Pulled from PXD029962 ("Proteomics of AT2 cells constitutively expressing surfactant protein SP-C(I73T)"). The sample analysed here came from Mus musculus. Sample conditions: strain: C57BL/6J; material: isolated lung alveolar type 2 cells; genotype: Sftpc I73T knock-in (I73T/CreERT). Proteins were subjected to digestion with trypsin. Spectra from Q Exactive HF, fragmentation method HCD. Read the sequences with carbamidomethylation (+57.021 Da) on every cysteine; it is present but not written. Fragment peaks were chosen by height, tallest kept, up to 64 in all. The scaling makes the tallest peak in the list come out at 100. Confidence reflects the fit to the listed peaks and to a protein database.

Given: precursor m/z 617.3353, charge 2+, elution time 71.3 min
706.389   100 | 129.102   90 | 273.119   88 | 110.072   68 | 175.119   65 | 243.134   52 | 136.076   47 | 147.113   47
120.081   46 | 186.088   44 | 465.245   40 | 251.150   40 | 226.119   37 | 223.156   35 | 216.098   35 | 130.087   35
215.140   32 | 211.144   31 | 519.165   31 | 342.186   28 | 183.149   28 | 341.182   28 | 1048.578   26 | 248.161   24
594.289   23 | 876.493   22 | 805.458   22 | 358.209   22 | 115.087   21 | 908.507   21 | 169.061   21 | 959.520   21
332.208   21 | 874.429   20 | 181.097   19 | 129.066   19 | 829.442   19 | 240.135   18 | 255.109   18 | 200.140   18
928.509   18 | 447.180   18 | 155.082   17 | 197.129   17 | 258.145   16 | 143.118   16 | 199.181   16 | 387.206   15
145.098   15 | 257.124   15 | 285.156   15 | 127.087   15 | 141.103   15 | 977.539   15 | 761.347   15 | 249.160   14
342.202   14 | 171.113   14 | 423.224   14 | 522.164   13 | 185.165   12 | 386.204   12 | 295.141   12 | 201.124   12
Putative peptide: GQATAVPLSFSR
Conf.: 99%
Mods: none
Formula: C54H88N16O17
Calculated monoisotopic mass: 1232.6513 Da
Intensity explained: 21%
Bonds covered: 6 of 11
Taxon: Mus musculus
Neutral mass: 1232.656 Da
Residues the ladder does not order: G1-Q2, P7-S11
Assignments:
| m/z | ion |
|---|---|
| 120.081 | Imm-F |
| 169.061 | b2-NH3 |
| 175.119 | y1 |
| 186.088 | b2 |
| 257.124 | b3 |
| 706.389 | y6 |
| 805.458 | y7 |
| 876.493 | y8 |
| 977.539 | y9 |
| 1048.578 | y10 |